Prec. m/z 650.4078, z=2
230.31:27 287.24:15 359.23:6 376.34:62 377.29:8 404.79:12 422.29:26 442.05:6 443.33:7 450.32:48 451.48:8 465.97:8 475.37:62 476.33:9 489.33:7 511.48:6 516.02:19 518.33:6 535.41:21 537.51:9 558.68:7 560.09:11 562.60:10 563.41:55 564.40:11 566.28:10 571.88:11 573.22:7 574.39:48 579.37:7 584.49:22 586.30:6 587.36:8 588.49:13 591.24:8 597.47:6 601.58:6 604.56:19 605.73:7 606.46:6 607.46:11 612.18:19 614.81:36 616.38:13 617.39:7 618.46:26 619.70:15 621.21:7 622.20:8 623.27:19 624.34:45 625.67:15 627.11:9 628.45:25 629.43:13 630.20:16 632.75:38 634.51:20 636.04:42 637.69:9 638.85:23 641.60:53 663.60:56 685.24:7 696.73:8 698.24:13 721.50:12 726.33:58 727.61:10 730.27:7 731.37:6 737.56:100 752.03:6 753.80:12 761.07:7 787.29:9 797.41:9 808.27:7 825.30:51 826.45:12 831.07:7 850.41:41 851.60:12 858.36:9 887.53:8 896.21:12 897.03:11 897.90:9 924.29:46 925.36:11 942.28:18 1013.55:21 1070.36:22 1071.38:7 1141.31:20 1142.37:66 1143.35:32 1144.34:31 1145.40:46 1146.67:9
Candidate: (tmt)-GYIYVVK(tmt)
ID confidence: 99%
Lower-ranked matches: n/a
Formula: C58[13C]8H104N10[15N]2O14 | Calculated mass: 1298.8004 Da | Intensity explained: 37% | Cleavages seen: 6 of 6 | From protein: Phosphatidylinositol 4-phosphate 3-kinase C2 domain-containing subunit beta (PIK3C2B, O00750) | Position in protein: 1384-1390 | Organism: Homo sapiens | Order not shown by the fragments: none
Ions assigned: 376.34 y1; 475.37 y2; 574.39 y3; 737.56 y4; 850.41 y5; 1013.55 y6; 287.24 b1; 450.32 b2; 563.41 b3; 726.33 b4; 825.30 b5; 359.23 y1-NH3; 422.29 a2; 535.41 a3; 641.60 precursor-H2O^2+; 377.29 y1 iso1; 451.48 b2 iso1; 476.33 y2 iso1; 564.40 b3 iso1; 826.45 b5 iso1; 851.60 y5 iso1

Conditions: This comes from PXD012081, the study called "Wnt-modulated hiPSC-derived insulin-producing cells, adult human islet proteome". Biological source: Homo sapiens. Conditions of this sample: run type: fraction series; material: hiPSC-derived pancreatic endocrine cells and adult pancreatic islets (mixed in TMT pool); extract: basic pH reversed-phase peptide fraction. Proteins were cut into peptides with trypsin. Acquisition details: instrument Orbitrap Fusion, fragmentation CID. Expect fragment mass errors of up to 0.5 m/z.